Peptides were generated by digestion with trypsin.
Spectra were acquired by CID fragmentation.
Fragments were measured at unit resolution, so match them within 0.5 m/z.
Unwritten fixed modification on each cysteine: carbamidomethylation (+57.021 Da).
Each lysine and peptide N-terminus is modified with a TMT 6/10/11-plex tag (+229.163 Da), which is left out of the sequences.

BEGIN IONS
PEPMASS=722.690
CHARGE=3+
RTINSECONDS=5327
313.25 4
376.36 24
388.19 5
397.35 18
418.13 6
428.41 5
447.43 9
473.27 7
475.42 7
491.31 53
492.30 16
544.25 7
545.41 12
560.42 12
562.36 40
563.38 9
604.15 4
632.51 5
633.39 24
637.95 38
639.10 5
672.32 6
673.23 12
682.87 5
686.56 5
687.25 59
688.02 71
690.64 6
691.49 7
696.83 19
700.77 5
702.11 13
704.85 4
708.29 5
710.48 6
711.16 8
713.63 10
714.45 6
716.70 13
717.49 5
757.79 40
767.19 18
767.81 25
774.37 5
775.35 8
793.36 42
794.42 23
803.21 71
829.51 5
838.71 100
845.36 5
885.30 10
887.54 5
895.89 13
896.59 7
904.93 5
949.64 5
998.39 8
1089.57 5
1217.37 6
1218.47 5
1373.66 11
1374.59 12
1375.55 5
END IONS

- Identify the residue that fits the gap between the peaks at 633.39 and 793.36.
  The two peaks differ by 159.97; this matches cysteine (C) with carbamidomethylation, residue mass 160.03.

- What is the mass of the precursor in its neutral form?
  It comes to 2165.048 Da, via (m/z − 1.00728) × 3.

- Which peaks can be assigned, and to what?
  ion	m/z
y1+ +K	376.36
y2+ +D	491.31
y3+ +A	562.36
y4+ +A	633.39
y5+ +C	793.36
y5++	397.35
y7+ +GV	949.64
y7++	475.42
b5+	845.36
b7+ +DE	1089.57
b7++	545.41
b9++ +QG	637.95
b10+ +V	1373.66
b10++	687.25
b11++ +C	767.81
b12++ +A	803.21
b13++ +A	838.71
b14++ +D	895.89
y2-H2O+	473.27
y3-H2O+	544.25
y5-H2O+	775.35
b13-H2O++	829.51
p-H2O+++	716.70
y2+ 13C	492.30
y3+ 13C	563.38
y5+ 13C	794.42

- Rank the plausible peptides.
  NWDSLDEQGVCAADK, very high

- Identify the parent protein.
  Mitochondrial tRNA-specific 2-thiouridylase 1 (Trmu, Q9DAT5), residues 38 to 52.

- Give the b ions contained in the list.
  b5, b7, b9, b10, b11, b12, b13 and b14.